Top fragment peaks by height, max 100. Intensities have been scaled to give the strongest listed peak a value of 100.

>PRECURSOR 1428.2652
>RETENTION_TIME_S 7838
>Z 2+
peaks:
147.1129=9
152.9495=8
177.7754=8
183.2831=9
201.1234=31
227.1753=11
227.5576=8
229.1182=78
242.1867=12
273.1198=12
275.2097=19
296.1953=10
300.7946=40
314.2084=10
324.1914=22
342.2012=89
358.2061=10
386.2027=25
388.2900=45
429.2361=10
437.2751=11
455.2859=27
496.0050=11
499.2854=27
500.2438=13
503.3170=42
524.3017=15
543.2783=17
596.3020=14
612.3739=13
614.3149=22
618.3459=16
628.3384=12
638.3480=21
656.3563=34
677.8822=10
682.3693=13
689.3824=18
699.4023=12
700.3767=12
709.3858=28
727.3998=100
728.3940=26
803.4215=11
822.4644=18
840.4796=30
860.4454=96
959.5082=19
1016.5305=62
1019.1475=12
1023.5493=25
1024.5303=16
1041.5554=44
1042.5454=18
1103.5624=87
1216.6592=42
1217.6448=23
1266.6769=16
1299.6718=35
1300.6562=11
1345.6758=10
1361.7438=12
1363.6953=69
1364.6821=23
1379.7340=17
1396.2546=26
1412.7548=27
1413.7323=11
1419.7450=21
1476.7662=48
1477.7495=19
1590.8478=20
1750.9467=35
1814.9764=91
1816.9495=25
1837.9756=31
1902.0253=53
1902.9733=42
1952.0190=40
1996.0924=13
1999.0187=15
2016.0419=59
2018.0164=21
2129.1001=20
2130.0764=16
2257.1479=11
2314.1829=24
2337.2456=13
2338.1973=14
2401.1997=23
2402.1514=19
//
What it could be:
#1 EVILSGGAINSPQLLM[Oxidation]LSGVGNADDLKK (0.99)
Mods: oxidation on M16; Molecular formula: C123H211N33O42S; Precursor neutral mass: 2854.516 Da; Stretches of unproven order: E1-V2, P12-Q13
Fragment assignments: 147.1129 is y1; 201.1234 is a2; 227.1753 is IL internal; 229.1182 is b2; 242.1867 is LK internal; 273.1198 is SGGA internal; 275.2097 is y2; 314.2084 is a3; 324.1914 is b3-H2O; 342.2012 is b3; 386.2027 is AINS internal; 388.2900 is y3; 437.2751 is b4-H2O; 455.2859 is b4; 503.3170 is y4; 524.3017 is b5-H2O; 618.3459 is y5; 638.3480 is b7-H2O; 656.3563 is b7; 689.3824 is y6; 699.4023 is a8; 709.3858 is b8-H2O; 727.3998 is b8; 803.4215 is y7; 822.4644 is b9-H2O; 840.4796 is b9; 860.4454 is y8; 959.5082 is y9; 1016.5305 is y10; 1023.5493 is b11-H2O; 1024.5303 is b11-NH3; 1041.5554 is b11; 1103.5624 is y11; 1216.6592 is y12; 1266.6769 is b13; 1345.6758 is y13-H2O; 1361.7438 is b14-H2O; 1363.6953 is y13; 1379.7340 is b14; 1396.2546 is prec-CH4SO++; 1419.7450 is prec-NH3++; 1476.7662 is y14; 1814.9764 is y17; 1902.0253 is y18; 1996.0924 is b20; 1999.0187 is y19-NH3; 2016.0419 is y19; 2129.1001 is y20; 2257.1479 is y22; 2314.1829 is y23; 2337.2456 is y24-CH4SO; 2401.1997 is y24

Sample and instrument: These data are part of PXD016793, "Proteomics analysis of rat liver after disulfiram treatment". Sample source (organism): Rattus norvegicus. Sample details: strain: Sprague-Dawley; material: liver; treatment: disulfiram; dose: 100 mg/kg body weight; medium: standard diet; time: 12 weeks. Digestion enzyme: trypsin. For these measurements the instrument was Q Exactive and fragmentation was done by HCD.